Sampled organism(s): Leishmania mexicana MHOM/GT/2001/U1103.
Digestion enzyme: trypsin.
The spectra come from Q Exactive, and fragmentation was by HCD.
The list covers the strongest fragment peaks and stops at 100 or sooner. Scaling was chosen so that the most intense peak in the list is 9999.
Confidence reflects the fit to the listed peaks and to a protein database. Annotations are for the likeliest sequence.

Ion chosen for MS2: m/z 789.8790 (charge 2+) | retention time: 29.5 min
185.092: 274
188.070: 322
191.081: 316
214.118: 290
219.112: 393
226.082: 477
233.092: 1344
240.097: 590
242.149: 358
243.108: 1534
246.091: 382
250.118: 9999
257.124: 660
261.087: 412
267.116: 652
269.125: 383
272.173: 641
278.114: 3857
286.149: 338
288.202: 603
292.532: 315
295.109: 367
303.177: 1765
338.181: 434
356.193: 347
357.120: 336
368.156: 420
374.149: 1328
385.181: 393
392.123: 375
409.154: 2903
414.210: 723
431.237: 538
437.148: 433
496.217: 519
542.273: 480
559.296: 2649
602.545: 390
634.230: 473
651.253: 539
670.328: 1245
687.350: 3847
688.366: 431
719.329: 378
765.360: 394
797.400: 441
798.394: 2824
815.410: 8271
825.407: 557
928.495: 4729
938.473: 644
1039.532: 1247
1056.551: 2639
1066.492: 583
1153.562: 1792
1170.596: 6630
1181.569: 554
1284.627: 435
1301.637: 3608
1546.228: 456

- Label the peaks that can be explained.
  - 250.12: a2
- 815.41: y6
- 1170.60: y9
- 928.50: y7
- 278.11: b2
- 687.35: y5
- 1301.64: y10
- 409.15: b3
- 559.30: y4
- 1056.55: y8
- 1153.56: y9-NH3
- 303.18: y2
- 243.11: int(NQ)
- 374.15: int(MNQ)
- 1039.53: y8-NH3
- 670.33: y5-NH3
- 414.21: y3-NH3
- 257.12: int(QQ)
- 267.12: int(YM-CO)
- 651.25: b5
- 431.24: y3
- 542.27: y4-NH3
- 634.23: b5-NH3
- 261.09: b2-NH3
- 385.18: int(QQQ)
- 246.09: int(MN)
- 392.12: b3-NH3
- 295.11: int(YM)
- 242.15: int(QI)
- 356.19: int(NQI)
- 286.15: y2-NH3

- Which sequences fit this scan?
  1. NYMNQIQQQQQR	almost certain, 99%

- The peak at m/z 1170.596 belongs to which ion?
  Ion y9 is the peak at m/z 1170.596: the last 9 residues (NQIQQQQQR), charge 1+.